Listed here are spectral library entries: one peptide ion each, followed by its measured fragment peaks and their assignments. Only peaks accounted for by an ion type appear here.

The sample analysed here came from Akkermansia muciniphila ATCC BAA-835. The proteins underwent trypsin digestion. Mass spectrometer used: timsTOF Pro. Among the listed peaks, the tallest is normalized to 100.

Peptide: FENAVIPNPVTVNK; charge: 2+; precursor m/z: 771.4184
249.124 7 a2
261.156 4 y2
277.120 8 b2
285.156 10 int(NAV)
360.221 5 y3
391.161 40 b3
398.240 5 int(NAVI)
434.204 9 a4
461.269 8 y4
462.197 36 b4
533.269 15 a5
561.267 47 b5
657.319 17 b6-NH3
674.351 38 b6
754.400 6 y7-NH3
868.484 100 y8
981.568 33 y9
1541.826 22 precursor
Reliability: 99%